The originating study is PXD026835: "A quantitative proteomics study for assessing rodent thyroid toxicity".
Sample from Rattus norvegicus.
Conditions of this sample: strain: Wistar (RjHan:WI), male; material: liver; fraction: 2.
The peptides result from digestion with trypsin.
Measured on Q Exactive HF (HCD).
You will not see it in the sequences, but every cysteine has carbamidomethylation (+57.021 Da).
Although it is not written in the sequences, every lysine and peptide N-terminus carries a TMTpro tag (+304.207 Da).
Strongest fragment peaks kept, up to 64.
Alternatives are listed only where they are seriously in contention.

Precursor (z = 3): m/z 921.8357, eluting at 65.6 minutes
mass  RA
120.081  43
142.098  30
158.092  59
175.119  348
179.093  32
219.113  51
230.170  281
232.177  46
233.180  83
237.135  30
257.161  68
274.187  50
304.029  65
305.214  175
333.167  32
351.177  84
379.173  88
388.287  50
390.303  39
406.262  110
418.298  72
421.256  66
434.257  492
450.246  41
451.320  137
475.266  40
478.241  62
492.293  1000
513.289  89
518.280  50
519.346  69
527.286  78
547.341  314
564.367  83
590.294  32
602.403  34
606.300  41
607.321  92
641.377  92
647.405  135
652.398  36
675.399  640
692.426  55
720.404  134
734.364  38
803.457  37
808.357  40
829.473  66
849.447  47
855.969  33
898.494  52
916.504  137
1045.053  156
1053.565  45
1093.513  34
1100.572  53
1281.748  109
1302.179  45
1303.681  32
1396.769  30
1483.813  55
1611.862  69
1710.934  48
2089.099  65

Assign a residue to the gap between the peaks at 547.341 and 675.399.
gap=128.058; residue=glutamine (Q); residue mass=128.059

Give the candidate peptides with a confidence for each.
ELQPGSHVQSDKEIDAFVR
Estimated confidence: 99%
Could also be: nothing close

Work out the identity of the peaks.
175.119 [y1]; 274.187 [y2]; 421.256 [y3]; 492.293 [y4]; 607.321 [y5]; 720.404 [y6]; 849.447 [y7]; 1281.748 [y8]; 641.377 [y8(2+)]; 1396.769 [y9]; 1483.813 [y10]; 1611.862 [y11]; 1710.934 [y12]; 855.969 [y12(2+)]; 2089.099 [y16]; 1045.053 [y16(2+)]; 434.257 [b1]; 547.341 [b2]; 675.399 [b3]; 829.473 [b5]; 916.504 [b6]; 1053.565 [b7]; 527.286 [b7(2+)]; 158.092 [y1-NH3]; 257.161 [y2-NH3]; 475.266 [y4-NH3]; 590.294 [y5-NH3]; 1100.572 [y17-NH3(2+)]; 898.494 [b6-H2O]; 518.280 [b7-H2O(2+)]; 406.262 [a1]; 519.346 [a2]; 647.405 [a3]; 219.113 [internal-AF]; 237.135 [internal-HV]; 379.173 [internal-PGSH]; 478.241 [internal-PGSHV]; 606.300 [internal-PGSHVQ]; 120.081 [imm F]; 305.214 [intact tag]

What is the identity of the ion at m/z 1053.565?
m/z 1053.565 is due to b7, that is, the first 7 residues (ELQPGSH), charge 1+.

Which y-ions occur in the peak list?
y1, y2, y3, y4, y5, y6, y7, y8, y9, y10, y11, y12 and y16.

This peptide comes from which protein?
Choline dehydrogenase, mitochondrial (Chdh, Q6UPE0), residues 490 to 508 (not unique: other genes encoding it, 1).